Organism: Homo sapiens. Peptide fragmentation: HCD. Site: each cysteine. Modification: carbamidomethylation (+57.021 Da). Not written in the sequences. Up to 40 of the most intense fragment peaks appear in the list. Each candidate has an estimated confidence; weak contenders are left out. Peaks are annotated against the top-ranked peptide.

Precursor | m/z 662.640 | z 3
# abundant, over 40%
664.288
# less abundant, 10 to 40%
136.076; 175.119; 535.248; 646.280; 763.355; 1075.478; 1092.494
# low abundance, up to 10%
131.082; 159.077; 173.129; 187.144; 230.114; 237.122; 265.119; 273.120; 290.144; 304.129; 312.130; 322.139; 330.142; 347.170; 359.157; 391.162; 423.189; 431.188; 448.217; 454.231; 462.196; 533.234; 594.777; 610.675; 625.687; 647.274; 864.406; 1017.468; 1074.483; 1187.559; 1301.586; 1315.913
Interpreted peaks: 175.119 y_1, 290.144 y_2, 347.170 y_3, 448.217 y_4, 535.248 y_5, 664.288 y_6, 763.355 y_7, 864.406 y_8, 1092.494 y_11, 159.077 b_2, 322.139 b_3, 423.189 b_4, 273.120 y_2-NH3, 330.142 y_3-NH3, 431.188 y_4-NH3, 646.280 y_6-H2O, 647.274 y_6-NH3, 1017.468 y_10-H2O, 1074.483 y_11-H2O, 1075.478 y_11-NH3, 1187.559 y_12-H2O, 594.777 y_12-NH3^2+, 304.129 b_3-H2O, 462.196 b_5-H2O, 533.234 b_6-H2O, 131.082 a_2, 230.114 TGA internal, 237.122 YT-CO internal, 265.119 YT internal, 359.157 TGAE internal, 136.076 immonium Y
Best candidate: ASYTGAETLGGNTVESTGDR
Confidence: 0.99
Molecular formula: C80H128N24O35
Taxon: Homo sapiens
Precursor neutral mass: 1984.898 Da
Stretches of unproven order: A1-S2, G5-L9, G10-N12